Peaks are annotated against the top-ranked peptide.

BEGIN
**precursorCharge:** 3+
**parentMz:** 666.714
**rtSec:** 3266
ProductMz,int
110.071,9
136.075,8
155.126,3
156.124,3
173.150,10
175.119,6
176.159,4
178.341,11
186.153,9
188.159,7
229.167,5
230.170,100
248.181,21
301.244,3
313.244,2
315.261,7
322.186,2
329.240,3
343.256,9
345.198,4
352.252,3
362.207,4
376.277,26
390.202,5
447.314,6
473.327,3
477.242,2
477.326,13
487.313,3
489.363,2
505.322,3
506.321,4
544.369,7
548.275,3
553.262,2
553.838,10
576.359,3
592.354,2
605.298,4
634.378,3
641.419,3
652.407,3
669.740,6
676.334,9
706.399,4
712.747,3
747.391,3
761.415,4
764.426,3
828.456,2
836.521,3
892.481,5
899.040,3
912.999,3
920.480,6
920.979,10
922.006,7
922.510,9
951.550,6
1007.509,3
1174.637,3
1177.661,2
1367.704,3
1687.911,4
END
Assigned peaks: immonium Y = 136.075, cleaved tag = 230.170, a(1) = 315.261, b(1) = 343.256, y(1) = 376.277, y(2) = 477.326, b(4)-H2O^2 = 487.313, b(2) = 506.321, b(5)^2 = 553.838, y(3) = 592.354, b(3) = 634.378, y(4) = 706.399, b(8)^2 = 761.415, y(9)^2 = 828.456, y(5) = 892.481, y(6) = 1007.509
Proposed sequence: [TMT6plex]-LYQK[TMT6plex]DWNDTK[TMT6plex]
Probability correct: 99%
Next best: none found
Chemical formula: C83[13C]12H147N18[15N]3O25; Theoretical neutral mass: 1997.1191 Da; Explained intensity: 46%; Cleavages seen: 9 of 9; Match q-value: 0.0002; Precursor neutral mass: 1997.120 Da

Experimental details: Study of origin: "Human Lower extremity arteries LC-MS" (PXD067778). Source organism: Homo sapiens. Recorded for this sample: material: lower extremity artery. Digestion: trypsin. Run on TripleTOF 5600, fragmented with HCD.